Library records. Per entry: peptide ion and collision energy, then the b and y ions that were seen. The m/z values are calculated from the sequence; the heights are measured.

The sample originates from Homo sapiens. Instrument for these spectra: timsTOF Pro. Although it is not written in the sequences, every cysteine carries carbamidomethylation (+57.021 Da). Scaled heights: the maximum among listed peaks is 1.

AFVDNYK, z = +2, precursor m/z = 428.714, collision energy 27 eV
	310.176 | 0.53 <y2>
	424.219 | 0.71 <y3>
	539.246 | 1.00 <y4>
	638.314 | 0.57 <y5>
	710.314 | 0.53 <b6>
	785.383 | 0.34 <y6>

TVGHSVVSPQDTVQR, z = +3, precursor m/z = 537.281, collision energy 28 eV
	340.690 | 0.62 <b7 2+>
	395.204 | 0.24 <b4>
	422.220 | 0.70 <y7 2+>
	503.294 | 0.17 <y4>
	581.304 | 1.00 <b6>
	618.321 | 0.53 <y5>
	680.373 | 0.66 <b7>
	746.379 | 0.37 <y6>
	767.405 | 0.12 <b8>
	843.432 | 0.21 <y7>

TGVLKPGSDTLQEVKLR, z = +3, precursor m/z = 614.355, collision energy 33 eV
	288.203 | 0.42 <y2>
	416.298 | 0.32 <y3>
	493.803 | 0.84 <y8 2+>
	499.324 | 0.57 <b5>
	515.366 | 0.24 <y4>
	594.833 | 0.50 <y10 2+>
	623.344 | 0.51 <y11 2+>
	644.409 | 0.80 <y5>
	671.870 | 1.00 <y12 2+>
	735.917 | 0.55 <y13 2+>
	772.468 | 0.59 <y6>
	792.459 | 0.36 <y14 2+>
	855.457 | 0.40 <b9>
	885.552 | 0.51 <y7>
	956.505 | 0.36 <b10>
	986.599 | 0.32 <y8>
	1069.589 | 0.26 <b11>
	1245.680 | 0.18 <y11>
	1342.733 | 0.31 <y12>

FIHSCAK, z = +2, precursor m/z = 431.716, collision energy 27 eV
	378.181 | 0.13 <y3>
	398.219 | 0.46 <b3>
	465.213 | 1.00 <y4>
	602.271 | 0.64 <y5>
	645.281 | 0.38 <b5>
	715.356 | 0.39 <y6>

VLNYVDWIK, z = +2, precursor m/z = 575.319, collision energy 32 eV
	446.276 | 0.78 <y3>
	490.266 | 0.66 <b4>
	561.303 | 0.26 <y4>
	660.372 | 0.56 <y5>
	823.435 | 0.33 <y6>
	937.478 | 1.00 <y7>
	1050.562 | 0.24 <y8>

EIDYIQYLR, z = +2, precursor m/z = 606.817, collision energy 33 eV
	243.134 | 0.55 <b2>
	358.161 | 0.42 <b3>
	451.266 | 0.41 <y3>
	579.325 | 0.42 <y4>
	692.409 | 0.93 <y5>
	855.472 | 0.58 <y6>
	970.499 | 1.00 <y7>

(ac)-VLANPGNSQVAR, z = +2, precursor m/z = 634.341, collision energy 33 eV
	246.156 | 0.05 <y2>
	537.303 | 0.04 <b5>
	594.325 | 0.02 <b6>
	674.358 | 0.28 <y6>
	708.367 | 0.02 <b7>
	731.379 | 1.00 <y7>
	795.400 | 0.02 <b8>
	923.458 | 0.03 <b9>
	942.475 | 0.02 <y9>
	1013.512 | 0.02 <y10>
	1022.527 | 0.03 <b10>

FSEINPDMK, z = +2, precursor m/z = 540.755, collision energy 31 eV
	364.150 | 0.55 <b3>
	477.234 | 0.32 <b4>
	490.233 | 0.44 <y4>
	591.277 | 0.27 <b5>
	604.276 | 0.74 <y5>
	717.360 | 0.64 <y6>
	846.403 | 1.00 <y7>
	933.435 | 0.74 <y8>

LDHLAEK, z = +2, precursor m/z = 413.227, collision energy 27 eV
	347.193 | 0.80 <y3>
	366.177 | 1.00 <b3>
	460.277 | 0.44 <y4>
	479.261 | 0.46 <b4>
	550.298 | 0.89 <b5>
	597.336 | 0.75 <y5>
	679.341 | 0.81 <b6>
	712.362 | 0.88 <y6>